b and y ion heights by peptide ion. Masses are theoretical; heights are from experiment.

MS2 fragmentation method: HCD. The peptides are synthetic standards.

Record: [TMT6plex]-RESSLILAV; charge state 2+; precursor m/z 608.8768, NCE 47
{118.086, 33} y1
{189.123, 34} y2
{345.193, 92} b4++
{386.271, 19} b1
{401.735, 77} b5++
{458.277, 38} b6++
{514.819, 7} b7++
{515.314, 7} b2
{602.346, 5} b3
{689.378, 54} b4
{802.462, 100} b5
{915.546, 27} b6
{1028.630, 3} b7

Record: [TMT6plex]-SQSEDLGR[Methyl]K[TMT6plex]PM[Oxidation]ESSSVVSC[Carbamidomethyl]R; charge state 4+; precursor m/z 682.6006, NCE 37
{175.119, 24} y1
{317.202, 7} b1
{335.150, 3} y2
{422.182, 9} y3
{445.261, 8} b2
{491.952, 9} b9+++
{521.250, 16} y4
{532.293, 6} b3
{558.796, 7} b8++
{616.329, 12} b12+++
{620.318, 9} y5
{627.776, 9} y11++
{645.340, 34} b13+++
{651.347, 78} y15+++
{661.335, 24} b4
{674.351, 5} b14+++
{703.361, 13} b15+++
{707.350, 13} y6
{736.384, 12} b16+++
{769.407, 5} b17+++
{776.362, 100} b5
{794.383, 14} y7
{798.418, 6} b18+++
{806.405, 8} y12++
{851.761, 4} b19+++
{881.415, 12} y8
{889.446, 8} b6
{946.468, 7} b7
{1010.457, 7} y9
{1254.545, 4} y11

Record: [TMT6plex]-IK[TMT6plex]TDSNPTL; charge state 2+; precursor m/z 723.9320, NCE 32
{233.150, 7} y2
{330.202, 38} y3
{343.254, 7} b1
{444.245, 2} y4
{458.797, 84} b4++
{502.313, 9} b5++
{559.335, 100} b6++
{607.861, 31} b7++
{658.385, 70} b8++
{700.512, 2} b2
{916.587, 4} b4
{1003.619, 3} b5
{1104.610, 3} y8
{1117.662, 22} b6

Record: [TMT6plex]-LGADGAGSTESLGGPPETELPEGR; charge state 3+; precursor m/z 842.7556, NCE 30
{175.119, 29} y1
{232.140, 21} y2
{343.254, 11} b1
{458.236, 79} y4
{471.313, 7} b3
{514.256, 16} y9++
{562.783, 100} y10++
{571.320, 24} y5
{586.340, 24} b4
{643.361, 14} b5
{700.362, 9} y6
{714.398, 37} b6
{771.420, 28} b7
{801.410, 25} y7
{858.452, 32} b8
{930.453, 9} y8
{959.500, 13} b9
{1027.505, 53} y9
{1088.542, 25} b10
{1124.558, 69} y10
{1175.574, 30} b11
{1181.580, 37} y11
{1238.601, 84} y12
{1288.658, 19} b12
{1345.680, 34} b13
{1351.685, 9} y13
{1402.701, 68} b14
{1438.717, 9} y14

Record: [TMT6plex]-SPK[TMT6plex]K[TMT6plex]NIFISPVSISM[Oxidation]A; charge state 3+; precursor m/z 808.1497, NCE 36
{237.090, 60} y2
{317.202, 18} b1
{324.122, 64} y3
{437.206, 4} y4
{524.238, 3} y5
{564.889, 5} b4++
{621.911, 16} b5++
{678.453, 33} b6++
{720.360, 2} y7
{751.987, 72} b7++
{771.513, 2} b3
{808.529, 65} b8++
{852.045, 100} b9++
{900.571, 6} b10++
{950.105, 39} b11++
{993.621, 47} b12++
{1050.163, 4} b13++
{1093.679, 5} b14++
{1355.898, 1} b6
{1502.966, 1} b7
{1616.050, 1} b8

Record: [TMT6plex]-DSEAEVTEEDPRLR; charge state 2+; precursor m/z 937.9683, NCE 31
{175.119, 4} y1
{345.197, 6} b1
{541.357, 100} y4
{561.272, 4} b3
{632.309, 4} b4
{656.384, 4} y5
{761.352, 9} b5
{765.873, 17} y13++
{860.420, 15} b6
{961.468, 4} b7
{1015.517, 4} y8
{1090.510, 4} b8
{1114.585, 4} y9
{1219.553, 6} b9
{1334.580, 83} b10